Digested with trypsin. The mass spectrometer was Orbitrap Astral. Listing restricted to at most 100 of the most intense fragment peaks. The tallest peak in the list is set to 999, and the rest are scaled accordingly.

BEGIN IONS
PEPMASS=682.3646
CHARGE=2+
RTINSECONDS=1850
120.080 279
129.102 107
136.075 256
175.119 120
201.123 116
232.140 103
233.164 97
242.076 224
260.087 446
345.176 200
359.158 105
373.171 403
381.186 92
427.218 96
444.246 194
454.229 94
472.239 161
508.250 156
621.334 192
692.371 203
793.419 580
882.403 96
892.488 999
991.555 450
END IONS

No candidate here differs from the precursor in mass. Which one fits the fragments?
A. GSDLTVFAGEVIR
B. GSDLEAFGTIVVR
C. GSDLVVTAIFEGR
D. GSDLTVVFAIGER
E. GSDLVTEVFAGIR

C - GSDLVVTAIFEGR. Matched b and y ions stand at 4 for A, 4 for B, 11 for C, 5 for D and 6 for E.

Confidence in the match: almost certain
Fragment matches: 892.488 [y8]; 793.419 [y7]; 991.555 [y9]; 260.087 [b3]; 373.171 [b4]; 120.080 [imm(F)]; 242.076 [b3-H2O]; 692.371 [y6]; 345.176 [a4]; 444.246 [a5]; 621.334 [y5]; 472.239 [b5]; 508.250 [y4]; 175.119 [y1]; 201.123 [int(VT)]; 232.140 [y2]; 454.229 [b5-H2O]